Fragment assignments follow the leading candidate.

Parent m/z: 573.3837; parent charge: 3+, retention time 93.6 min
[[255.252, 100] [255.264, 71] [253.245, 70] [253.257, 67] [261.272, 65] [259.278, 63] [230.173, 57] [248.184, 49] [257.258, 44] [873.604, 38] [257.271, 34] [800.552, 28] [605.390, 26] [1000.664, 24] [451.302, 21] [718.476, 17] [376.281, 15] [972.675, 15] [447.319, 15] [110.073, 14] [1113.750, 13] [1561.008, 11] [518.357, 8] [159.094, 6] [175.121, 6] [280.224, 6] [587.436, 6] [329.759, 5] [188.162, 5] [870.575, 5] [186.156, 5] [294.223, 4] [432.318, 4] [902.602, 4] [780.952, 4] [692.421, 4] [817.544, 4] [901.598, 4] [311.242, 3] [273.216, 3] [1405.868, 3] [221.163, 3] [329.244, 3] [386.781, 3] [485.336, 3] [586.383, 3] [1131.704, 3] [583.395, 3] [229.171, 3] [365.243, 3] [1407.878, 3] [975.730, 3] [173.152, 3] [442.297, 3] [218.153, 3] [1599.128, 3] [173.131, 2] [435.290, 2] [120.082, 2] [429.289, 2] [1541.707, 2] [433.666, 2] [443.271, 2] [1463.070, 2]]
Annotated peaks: 376.281 [y1 +K(tmt)], 447.319 [y2 +A], 518.357 [y3 +A], 605.390 [y4 +S], 718.476 [y5 +L], 817.544 [y6 +V], 1131.704 [y9 +VNT], 587.436 [b1 +(tmt)-K(tmt)], 294.223 [b1++], 800.552 [b3 +VN], 901.598 [b4 +T], 451.302 [b4++], 1000.664 [b5 +V], 1113.750 [b6 +L], 442.297 [b4-H2O++], 873.604 [a4], 972.675 [a5], 230.173 [cleaved tag], 902.602 [b4 iso1]
Proposed peptide: (tmt)-K(tmt)VNTVLSAAK(tmt)
How sure: high, 90%
Modifications: a TMT 6/10/11-plex tag on the N-terminus, a TMT 6/10/11-plex tag on K1 and a TMT 6/10/11-plex tag on K10
Theoretical neutral mass: 1717.1070 Da
Explained intensity: 30%
Protein: Translation initiation factor 3 N-terminal domain-containing protein (MGAL_10B092018, A0A8B6BY15)
Position in protein: 217-226
Order not fixed by the main ion series: V2-N3

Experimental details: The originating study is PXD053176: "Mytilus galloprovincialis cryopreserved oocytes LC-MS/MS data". The origin of the sample is Mytilus galloprovincialis. Conditions of this sample: material: oocytes; multiplexed conditions: seawater control, DMSO 1.5 M, ethylene glycol 1.5 M, each cryoprotectant with flash freezing or monitored slow freezing; fraction: 8. The protein sample was treated with trypsin for digestion. Instrument = LTQ Orbitrap Elite.